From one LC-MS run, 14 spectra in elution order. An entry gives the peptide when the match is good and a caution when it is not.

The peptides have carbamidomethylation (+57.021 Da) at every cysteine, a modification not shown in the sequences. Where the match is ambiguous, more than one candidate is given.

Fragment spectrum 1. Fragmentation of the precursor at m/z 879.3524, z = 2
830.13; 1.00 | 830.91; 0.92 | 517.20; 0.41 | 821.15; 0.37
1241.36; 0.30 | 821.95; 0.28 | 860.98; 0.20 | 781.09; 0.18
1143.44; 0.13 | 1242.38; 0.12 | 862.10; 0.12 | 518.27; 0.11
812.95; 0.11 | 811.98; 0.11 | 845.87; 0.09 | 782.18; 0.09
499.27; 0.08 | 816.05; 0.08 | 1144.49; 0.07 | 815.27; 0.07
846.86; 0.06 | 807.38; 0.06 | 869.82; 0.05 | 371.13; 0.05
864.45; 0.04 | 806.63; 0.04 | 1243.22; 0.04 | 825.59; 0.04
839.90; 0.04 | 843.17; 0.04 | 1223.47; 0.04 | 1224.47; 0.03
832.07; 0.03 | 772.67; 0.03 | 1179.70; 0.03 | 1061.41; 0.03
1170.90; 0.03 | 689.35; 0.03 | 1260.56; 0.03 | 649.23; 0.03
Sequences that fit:
* RSSS[Phospho]AENQEGDPGTDK (confidence 30%)
* RS[Phospho]SSAENQEGDPGTDK (confidence 30%)
* RSS[Phospho]SAENQEGDPGTDK (confidence 25%)
Protein: Histone-lysine N-methyltransferase NSD2 (Nsd2, Q8BVE8)
Observed mass: 1756.690 Da
Peak assignments for the leading candidate: 499.27 y5-H2O, 517.20 y5, 518.27 y5 isotope, 649.23 b13-H3PO4 2+, 689.35 y7, 811.98 b7, 830.13 prec-H3PO4 2+, 1143.44 b11-H3PO4, 1144.49 b11-H3PO4 isotope, 1223.47 b11-H2O, 1241.36 b11, 1242.38 b11 isotope, 1260.56 y12

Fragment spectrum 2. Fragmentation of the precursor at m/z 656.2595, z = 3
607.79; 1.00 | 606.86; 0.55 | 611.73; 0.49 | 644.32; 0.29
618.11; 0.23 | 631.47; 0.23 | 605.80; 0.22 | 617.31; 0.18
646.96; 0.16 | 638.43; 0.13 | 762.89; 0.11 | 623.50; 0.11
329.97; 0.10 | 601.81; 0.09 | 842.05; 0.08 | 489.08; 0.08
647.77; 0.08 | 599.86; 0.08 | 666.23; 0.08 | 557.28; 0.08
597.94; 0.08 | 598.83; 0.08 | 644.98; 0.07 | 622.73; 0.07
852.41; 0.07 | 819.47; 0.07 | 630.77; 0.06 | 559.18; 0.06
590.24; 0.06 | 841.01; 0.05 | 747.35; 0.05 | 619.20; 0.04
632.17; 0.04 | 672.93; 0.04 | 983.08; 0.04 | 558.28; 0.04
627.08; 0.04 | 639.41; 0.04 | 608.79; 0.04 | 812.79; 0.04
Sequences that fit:
* EAELS[Phospho]HPSSDSEENEAR (confidence 25%)
* EAELSHPSS[Phospho]DSEENEAR (confidence 20%)
* EAELSHPSSDS[Phospho]EENEAR (confidence 20%)
* EAELSHPS[Phospho]SDSEENEAR (confidence 20%)
Protein: Transient receptor potential cation channel subfamily M member 3 (Trpm3, J9SQF3)
Observed mass: 1965.757 Da
Peak assignments for the leading candidate: 329.97 b3, 489.08 y4, 601.81 b11-H2O 2+ or y11-H2O 2+, 618.11 y5, 619.20 y5 isotope, 623.50 prec-H3PO4 3+, 762.89 y13 2+, 819.47 y14 2+

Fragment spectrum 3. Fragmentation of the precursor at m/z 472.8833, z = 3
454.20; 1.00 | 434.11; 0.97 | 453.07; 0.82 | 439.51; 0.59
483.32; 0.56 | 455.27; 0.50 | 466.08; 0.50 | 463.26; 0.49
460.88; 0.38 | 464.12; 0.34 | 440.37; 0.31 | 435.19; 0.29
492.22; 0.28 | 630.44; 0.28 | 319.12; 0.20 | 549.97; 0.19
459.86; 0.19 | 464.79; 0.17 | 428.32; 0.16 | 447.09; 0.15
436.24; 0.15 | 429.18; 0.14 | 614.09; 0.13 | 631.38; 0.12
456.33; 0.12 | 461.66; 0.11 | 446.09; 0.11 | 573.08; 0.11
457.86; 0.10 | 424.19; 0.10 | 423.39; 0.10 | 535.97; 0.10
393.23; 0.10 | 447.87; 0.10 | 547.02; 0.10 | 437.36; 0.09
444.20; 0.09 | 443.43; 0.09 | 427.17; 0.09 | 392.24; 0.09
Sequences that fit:
* TAS[Phospho]LTSAASIDGSR (confidence 30%)
* TASLTS[Phospho]AASIDGSR (confidence 20%)
* T[Phospho]ASLTSAASIDGSR (confidence 15%)
* TASLTSAAS[Phospho]IDGSR (confidence 15%)
Protein: Protein NDRG2 (Ndrg2, Q9QYG0)
Observed mass: 1415.628 Da
Peak assignments for the leading candidate: 319.12 y3, 392.24 b8 2+, 434.11 y4, 435.19 y4 isotope, 443.43 b10-H3PO4 2+, 453.07 b4, 492.22 b10 2+, 547.02 y5, 549.97 b11 2+

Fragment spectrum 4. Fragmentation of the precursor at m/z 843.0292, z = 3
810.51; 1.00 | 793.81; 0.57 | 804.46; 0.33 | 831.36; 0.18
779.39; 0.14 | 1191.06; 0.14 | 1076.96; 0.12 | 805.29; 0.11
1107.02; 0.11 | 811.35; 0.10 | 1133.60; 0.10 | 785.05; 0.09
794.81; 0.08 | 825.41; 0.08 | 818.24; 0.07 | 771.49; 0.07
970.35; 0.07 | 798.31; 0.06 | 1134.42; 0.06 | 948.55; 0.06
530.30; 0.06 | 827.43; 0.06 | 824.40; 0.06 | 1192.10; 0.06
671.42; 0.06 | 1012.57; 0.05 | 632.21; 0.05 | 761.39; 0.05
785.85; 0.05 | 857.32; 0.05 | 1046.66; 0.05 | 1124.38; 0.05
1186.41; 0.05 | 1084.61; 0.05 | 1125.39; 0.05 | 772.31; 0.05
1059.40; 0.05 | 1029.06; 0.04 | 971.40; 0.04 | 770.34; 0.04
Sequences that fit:
* GDAAGDKLELSEDS[Phospho]PNSEQELDK (confidence 85%)
* GDAAGDKLELS[Phospho]EDSPNSEQELDK (confidence 10%)
Formula: C99H160N27O48P
Backbone bonds with an ion: 9 of 22
Observed mass: 2526.066 Da
Peak assignments for the leading candidate: 530.30 y9 2+, 632.21 y5, 671.42 y11 2+, 761.39 y6, 779.39 y13 2+, 810.51 prec-H3PO4 3+, 831.36 y7-NH3 or b16-H2O 2+, 857.32 b9, 970.35 b10, 971.40 b10 isotope, 1059.40 y9, 1076.96 b20 2+, 1084.61 b21-H3PO4 2+, 1107.02 y19 2+, 1133.60 b21 2+ or y20-H2O 2+, 1191.06 b22 2+

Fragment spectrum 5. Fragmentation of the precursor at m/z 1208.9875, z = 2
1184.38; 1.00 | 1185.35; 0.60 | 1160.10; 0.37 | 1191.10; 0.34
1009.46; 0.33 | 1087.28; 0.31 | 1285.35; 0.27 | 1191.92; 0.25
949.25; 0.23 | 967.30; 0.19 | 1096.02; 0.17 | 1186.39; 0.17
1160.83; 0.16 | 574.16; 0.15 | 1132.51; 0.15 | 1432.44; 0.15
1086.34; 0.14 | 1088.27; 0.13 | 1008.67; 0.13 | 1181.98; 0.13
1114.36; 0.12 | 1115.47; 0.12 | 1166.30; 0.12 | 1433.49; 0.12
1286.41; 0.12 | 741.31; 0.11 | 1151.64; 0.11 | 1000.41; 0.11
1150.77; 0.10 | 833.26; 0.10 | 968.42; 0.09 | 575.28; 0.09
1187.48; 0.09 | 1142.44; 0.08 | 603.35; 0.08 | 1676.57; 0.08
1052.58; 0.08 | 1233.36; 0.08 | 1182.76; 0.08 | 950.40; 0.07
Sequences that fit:
* EPSSPGTDDVFTPGSSDS[Phospho]PSSQR (confidence 80%)
Observed mass: 2415.960 Da
Peak assignments: 574.16 y5, 741.31 y6, 967.30 b10-H2O, 968.42 b10-H2O isotope, 1052.58 y20 2+, 1086.34 y11-H3PO4, 1087.28 y10, 1088.27 y10 isotope, 1096.02 y21 2+, 1114.36 b11-H2O, 1132.51 b11, 1160.10 prec-H3PO4 2+, 1166.30 y11-H2O, 1184.38 y11, 1185.35 y11 isotope, 1233.36 b12, 1285.35 y12, 1286.41 y12 isotope, 1432.44 y13, 1676.57 b17

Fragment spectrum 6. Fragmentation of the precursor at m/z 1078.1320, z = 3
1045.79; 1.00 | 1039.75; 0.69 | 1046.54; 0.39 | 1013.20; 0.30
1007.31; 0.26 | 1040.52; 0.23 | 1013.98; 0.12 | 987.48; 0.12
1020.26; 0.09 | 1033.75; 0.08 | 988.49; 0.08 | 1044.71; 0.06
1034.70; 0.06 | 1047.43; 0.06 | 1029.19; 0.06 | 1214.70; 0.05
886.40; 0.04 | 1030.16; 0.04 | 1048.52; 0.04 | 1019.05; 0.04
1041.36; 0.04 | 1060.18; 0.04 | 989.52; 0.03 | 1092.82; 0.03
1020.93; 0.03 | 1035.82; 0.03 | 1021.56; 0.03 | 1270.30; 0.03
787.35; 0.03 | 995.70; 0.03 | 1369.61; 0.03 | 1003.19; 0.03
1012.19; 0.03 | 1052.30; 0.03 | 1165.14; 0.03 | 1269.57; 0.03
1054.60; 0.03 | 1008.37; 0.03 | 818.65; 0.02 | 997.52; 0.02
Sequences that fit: unidentified
Observed mass: 3231.374 Da

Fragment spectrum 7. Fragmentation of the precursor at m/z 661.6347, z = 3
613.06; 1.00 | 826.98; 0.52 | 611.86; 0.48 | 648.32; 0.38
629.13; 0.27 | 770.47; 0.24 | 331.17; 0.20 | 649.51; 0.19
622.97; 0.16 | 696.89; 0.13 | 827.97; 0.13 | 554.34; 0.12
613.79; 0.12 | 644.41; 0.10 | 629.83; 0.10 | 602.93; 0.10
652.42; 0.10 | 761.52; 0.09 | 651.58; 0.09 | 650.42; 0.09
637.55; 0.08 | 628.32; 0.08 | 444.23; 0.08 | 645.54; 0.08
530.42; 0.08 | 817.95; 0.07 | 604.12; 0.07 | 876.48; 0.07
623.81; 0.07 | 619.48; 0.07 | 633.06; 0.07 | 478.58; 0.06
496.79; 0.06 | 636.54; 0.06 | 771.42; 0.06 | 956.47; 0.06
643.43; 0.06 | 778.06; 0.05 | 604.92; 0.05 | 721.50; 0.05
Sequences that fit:
* RVHSDS[Phospho]ETDDIGFIPSK (confidence 40%)
* RVHS[Phospho]DSETDDIGFIPSK (confidence 40%)
* RVHSDSET[Phospho]DDIGFIPSK (confidence 15%)
Protein: Disks large homolog 4 (Dlg4, Q62108)
Observed mass: 1981.882 Da
Peak assignments for the leading candidate: 331.17 y3, 444.23 y4, 554.34 b9 2+, 613.06 b16 3+, 619.48 b11-H3PO4 2+, 629.13 prec-H3PO4 3+, 648.32 y6, 649.51 y6 isotope, 696.89 b12 2+, 721.50 b13-H3PO4 2+, 761.52 y7, 770.47 b13 2+, 778.06 b14-H3PO4 2+, 817.95 b14-H2O 2+, 826.98 b14 2+, 876.48 y8

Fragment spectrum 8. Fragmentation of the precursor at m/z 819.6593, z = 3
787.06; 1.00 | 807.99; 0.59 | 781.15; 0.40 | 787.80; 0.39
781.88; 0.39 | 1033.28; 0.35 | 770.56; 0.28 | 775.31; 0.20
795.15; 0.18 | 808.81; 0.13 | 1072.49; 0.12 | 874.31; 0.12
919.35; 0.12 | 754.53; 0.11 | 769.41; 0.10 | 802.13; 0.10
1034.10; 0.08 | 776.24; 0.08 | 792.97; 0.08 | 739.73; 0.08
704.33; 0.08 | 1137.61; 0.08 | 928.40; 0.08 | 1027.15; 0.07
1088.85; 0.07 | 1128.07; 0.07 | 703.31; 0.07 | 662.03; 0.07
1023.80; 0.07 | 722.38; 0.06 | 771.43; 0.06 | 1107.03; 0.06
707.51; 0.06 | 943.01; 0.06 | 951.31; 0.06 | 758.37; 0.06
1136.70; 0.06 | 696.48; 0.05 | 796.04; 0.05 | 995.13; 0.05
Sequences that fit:
* IAELEEERSQGSTS[Phospho]NS[Phospho]DWMK (confidence 15%)
* IAELEEERS[Phospho]QGSTSNS[Phospho]DWMK (confidence 15%)
* IAELEEERSQGS[Phospho]TSNS[Phospho]DWMK (confidence 10%)
* IAELEEERS[Phospho]QGSTS[Phospho]NSDWMK (confidence 10%)
Observed mass: 2455.956 Da
Peak assignments for the leading candidate: 787.06 prec-H3PO4 3+, 951.31 y15 2+, 1072.49 y17 2+, 1107.03 b19-H3PO4 2+

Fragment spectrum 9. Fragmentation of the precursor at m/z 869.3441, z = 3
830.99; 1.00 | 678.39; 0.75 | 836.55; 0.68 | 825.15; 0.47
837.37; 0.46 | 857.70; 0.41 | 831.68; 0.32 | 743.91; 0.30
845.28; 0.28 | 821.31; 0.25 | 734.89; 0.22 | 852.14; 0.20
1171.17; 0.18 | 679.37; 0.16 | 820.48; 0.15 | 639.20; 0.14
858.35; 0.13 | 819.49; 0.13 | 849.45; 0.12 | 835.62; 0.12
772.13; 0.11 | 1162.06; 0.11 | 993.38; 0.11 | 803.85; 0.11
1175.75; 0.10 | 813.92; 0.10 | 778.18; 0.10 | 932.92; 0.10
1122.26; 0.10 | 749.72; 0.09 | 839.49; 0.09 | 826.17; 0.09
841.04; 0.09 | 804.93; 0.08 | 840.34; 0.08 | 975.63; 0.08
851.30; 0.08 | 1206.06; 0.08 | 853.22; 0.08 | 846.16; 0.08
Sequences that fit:
* TLS[Phospho]QS[Phospho]SESGTLPSGPPGHTMEVSC (confidence 10%)
* TLS[Phospho]QSS[Phospho]ESGTLPSGPPGHTMEVSC (confidence 5%)
* TLSQS[Phospho]S[Phospho]ESGTLPSGPPGHTMEVSC (confidence 5%)
* T[Phospho]LSQS[Phospho]SESGTLPSGPPGHTMEVSC (confidence 5%)
Observed mass: 2605.010 Da
Peak assignments for the leading candidate: 678.39 y13 2+, 734.89 y14 2+, 813.92 y16 2+, 836.55 prec-H3PO4 3+, 845.28 y7-H2O, 846.16 y7-H2O isotope, 857.70 y17 2+, 1122.26 b22-H3PO4 2+, 1162.06 b22-H2O 2+, 1171.17 b22 2+

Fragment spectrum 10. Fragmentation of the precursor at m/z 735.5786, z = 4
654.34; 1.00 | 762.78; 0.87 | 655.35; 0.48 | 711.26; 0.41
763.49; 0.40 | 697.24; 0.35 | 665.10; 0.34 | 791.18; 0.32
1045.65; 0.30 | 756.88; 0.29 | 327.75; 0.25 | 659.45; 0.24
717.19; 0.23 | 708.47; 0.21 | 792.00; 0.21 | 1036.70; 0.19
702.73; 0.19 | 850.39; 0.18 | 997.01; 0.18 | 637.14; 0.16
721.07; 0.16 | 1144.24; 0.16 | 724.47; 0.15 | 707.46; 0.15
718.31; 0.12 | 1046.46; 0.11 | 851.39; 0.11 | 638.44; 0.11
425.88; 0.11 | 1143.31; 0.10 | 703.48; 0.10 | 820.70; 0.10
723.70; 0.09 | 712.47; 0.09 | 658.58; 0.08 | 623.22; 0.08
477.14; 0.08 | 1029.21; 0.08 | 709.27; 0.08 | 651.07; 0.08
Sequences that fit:
* TYET[Phospho]PPPS[Phospho]PGLDPTFSNQPVPPDAVR (confidence 45%)
* T[Phospho]YETPPPS[Phospho]PGLDPTFSNQPVPPDAVR (confidence 10%)
Observed mass: 2938.285 Da
Peak assignments for the leading candidate: 425.88 y8 2+, 477.14 b4-H3PO4, 651.07 b11 2+, 654.34 y6, 655.35 y6 isotope, 711.26 prec-H3PO4 4+, 756.88 b13 2+, 762.78 y14 2+, 820.70 y15 2+, 850.39 y8, 851.39 y8 isotope, 1045.65 b18 2+, 1143.31 b21-H3PO4 2+ or b20 2+

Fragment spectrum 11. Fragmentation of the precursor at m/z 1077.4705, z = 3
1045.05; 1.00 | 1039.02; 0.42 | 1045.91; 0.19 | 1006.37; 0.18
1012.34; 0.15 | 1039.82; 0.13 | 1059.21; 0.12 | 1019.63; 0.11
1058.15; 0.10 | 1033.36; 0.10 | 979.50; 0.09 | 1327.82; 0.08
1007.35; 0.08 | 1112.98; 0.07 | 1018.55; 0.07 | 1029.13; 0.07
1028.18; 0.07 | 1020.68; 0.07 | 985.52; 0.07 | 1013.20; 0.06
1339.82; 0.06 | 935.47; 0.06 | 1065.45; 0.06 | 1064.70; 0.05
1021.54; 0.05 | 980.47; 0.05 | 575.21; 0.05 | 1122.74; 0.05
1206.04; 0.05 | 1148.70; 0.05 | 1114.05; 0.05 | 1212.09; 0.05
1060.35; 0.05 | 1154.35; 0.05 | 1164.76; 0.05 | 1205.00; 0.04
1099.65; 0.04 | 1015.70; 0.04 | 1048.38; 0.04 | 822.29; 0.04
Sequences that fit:
* KKS[Phospho]EPSS[Phospho]PDHGSSAIEQDLAALDAEMTQK (confidence 20%)
* KKSEPS[Phospho]S[Phospho]PDHGSSAIEQDLAALDAEMTQK (confidence 20%)
* KKSEPSS[Phospho]PDHGS[Phospho]SAIEQDLAALDAEMTQK (confidence 10%)
* KKSEPSS[Phospho]PDHGSS[Phospho]AIEQDLAALDAEMTQK (confidence 10%)
Observed mass: 3229.390 Da
Peak assignments for the leading candidate: 822.29 y7, 935.47 y8, 1006.37 y9, 1007.35 y9 isotope, 1012.34 b18-NH3 2+ or b18-H2O 2+, 1018.55 b9-H3PO4, 1045.05 prec-H3PO4 3+, 1058.15 y20 2+, 1099.65 b21-H3PO4 2+, 1112.98 b20 2+, 1148.70 b21 2+, 1205.00 b22 2+, 1339.82 y25 2+

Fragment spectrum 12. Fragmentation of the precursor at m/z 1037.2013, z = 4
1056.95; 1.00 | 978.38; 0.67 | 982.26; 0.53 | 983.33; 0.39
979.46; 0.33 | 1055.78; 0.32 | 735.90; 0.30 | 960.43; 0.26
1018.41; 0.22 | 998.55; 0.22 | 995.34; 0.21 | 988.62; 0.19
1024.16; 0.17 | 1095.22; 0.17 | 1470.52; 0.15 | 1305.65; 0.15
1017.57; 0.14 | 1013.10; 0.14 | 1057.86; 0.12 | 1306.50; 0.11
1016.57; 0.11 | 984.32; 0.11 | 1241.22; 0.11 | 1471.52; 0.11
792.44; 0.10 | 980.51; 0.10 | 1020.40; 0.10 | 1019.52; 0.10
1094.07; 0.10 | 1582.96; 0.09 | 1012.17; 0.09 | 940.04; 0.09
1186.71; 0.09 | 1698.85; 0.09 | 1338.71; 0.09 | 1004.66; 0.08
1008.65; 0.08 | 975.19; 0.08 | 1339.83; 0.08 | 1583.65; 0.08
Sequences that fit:
* SESGEEM[Oxidation]LVPFQDAPVEVEENTELPDYLPEDES[Phospho]PTK (confidence 55%)
* SESGEEM[Oxidation]LVPFQDAPVEVEENTELPDYLPEDESPT[Phospho]K (confidence 5%)
Observed mass: 4144.776 Da
Peak assignments for the leading candidate: 735.90 y12 2+, 792.44 y13 2+, 960.43 b9-H2O, 978.38 b9, 979.46 b9 isotope, 982.26 y8, 983.33 y8 isotope, 1013.10 prec-H3PO4 4+, 1095.22 y9, 1305.65 y22 2+, 1338.71 b24 2+, 1470.52 y12, 1471.52 y12 isotope, 1582.96 b28 2+, 1583.65 y13

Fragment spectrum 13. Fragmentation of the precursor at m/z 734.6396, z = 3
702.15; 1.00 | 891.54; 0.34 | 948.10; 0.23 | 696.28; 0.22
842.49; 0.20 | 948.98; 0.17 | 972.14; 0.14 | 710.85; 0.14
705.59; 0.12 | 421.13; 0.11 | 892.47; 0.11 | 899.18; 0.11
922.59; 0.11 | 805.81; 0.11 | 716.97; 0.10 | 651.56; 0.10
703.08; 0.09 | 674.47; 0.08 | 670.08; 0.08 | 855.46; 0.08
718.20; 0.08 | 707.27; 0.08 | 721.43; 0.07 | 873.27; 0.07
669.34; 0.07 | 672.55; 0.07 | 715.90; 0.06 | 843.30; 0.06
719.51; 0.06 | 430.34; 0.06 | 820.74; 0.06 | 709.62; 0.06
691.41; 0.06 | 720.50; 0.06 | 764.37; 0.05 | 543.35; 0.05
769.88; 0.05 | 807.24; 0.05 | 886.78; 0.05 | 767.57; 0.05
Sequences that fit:
* [Gln->pyro-Glu]-QPVIGDQNS[Phospho]DS[Phospho]DEMLAVLK (confidence 90%)
Formula: C86H142N22O39P2S
Backbone bonds with an ion: 8 of 18
Protein: Transcriptional regulator ATRX (Atrx, Q61687)
Observed mass: 2200.897 Da
Peak assignments: 421.13 b4, 430.34 y4, 651.56 b12-H3PO4 2+, 674.47 y6, 702.15 prec-H3PO4 3+, 715.90 b13-H3PO4 2+, 721.43 b7, 805.81 y13 2+, 842.49 y15-H3PO4 2+, 891.54 y15 2+, 899.18 y16-H3PO4 2+, 922.59 b16 2+, 948.10 y16 2+, 972.14 b17 2+

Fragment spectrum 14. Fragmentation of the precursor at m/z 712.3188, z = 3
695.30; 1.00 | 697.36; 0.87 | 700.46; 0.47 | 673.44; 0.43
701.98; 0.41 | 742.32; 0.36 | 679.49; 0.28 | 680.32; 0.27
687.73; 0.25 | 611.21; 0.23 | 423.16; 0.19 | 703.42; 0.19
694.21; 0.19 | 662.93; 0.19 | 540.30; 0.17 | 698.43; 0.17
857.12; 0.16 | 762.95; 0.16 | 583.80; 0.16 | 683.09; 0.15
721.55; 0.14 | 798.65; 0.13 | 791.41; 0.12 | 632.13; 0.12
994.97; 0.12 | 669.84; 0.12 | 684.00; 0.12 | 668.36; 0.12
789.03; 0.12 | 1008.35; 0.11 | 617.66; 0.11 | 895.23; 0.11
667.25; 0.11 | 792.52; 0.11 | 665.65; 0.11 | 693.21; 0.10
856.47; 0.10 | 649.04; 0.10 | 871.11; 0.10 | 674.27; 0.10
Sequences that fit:
* VPS[Phospho]TETEALASNLMGMFEK (confidence 50%)
* VPST[Phospho]ETEALASNLMGMFEK (confidence 25%)
* VPSTET[Phospho]EALASNLMGMFEK (confidence 15%)
Protein: Rab GDP dissociation inhibitor alpha (Gdi1, P50396)
Observed mass: 2133.935 Da
Peak assignments for the leading candidate: 423.16 y3, 540.30 b10 2+, 583.80 b11 2+, 611.21 y5, 695.30 b6, 697.36 b13 2+, 742.32 y6, 791.41 b15 2+, 857.12 b16 2+, 895.23 b8, 994.97 b18 2+, 1008.35 b9

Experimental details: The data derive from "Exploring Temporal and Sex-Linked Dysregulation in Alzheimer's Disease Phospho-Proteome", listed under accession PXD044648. Sample origin: Mus musculus. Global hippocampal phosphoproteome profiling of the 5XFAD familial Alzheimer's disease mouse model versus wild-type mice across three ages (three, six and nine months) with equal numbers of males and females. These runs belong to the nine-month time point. Experimental condition: material: hippocampus; time: 9 months of age; extract: TiO2-enriched phosphopeptides. Proteolytic enzyme: trypsin. MS instrument: LTQ Orbitrap Elite | fragmentation: CID. Fragment masses are of low resolution, good to about 0.5 m/z.